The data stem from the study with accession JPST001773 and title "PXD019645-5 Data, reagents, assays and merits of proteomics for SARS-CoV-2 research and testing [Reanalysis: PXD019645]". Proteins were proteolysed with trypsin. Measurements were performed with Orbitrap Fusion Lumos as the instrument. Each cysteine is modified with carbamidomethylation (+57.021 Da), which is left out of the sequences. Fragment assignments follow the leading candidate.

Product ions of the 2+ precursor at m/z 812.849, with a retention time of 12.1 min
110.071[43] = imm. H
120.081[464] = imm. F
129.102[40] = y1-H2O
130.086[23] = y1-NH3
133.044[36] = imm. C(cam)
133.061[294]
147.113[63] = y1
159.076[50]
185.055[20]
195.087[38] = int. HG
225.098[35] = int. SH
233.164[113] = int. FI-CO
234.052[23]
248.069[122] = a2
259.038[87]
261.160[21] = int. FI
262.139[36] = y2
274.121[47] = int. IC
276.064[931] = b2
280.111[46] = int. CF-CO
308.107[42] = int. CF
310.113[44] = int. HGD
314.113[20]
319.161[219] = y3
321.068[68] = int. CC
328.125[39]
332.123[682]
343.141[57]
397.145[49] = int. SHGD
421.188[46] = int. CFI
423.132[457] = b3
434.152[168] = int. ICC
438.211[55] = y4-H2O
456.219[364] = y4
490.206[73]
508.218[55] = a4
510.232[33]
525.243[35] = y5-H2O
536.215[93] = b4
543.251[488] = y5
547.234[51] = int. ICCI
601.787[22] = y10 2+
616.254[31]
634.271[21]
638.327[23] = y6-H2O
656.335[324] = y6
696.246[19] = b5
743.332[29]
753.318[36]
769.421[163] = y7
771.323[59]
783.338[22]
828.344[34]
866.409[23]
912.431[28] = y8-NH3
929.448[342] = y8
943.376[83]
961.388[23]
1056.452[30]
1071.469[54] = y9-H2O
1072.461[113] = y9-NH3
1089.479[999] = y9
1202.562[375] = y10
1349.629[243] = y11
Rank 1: DCFICCILSHGDK (99%)
Formula: C67H105N19O22S3 | Monoisotopic mass: 1623.6844 Da | Residues whose order the peaks leave open: D1-C2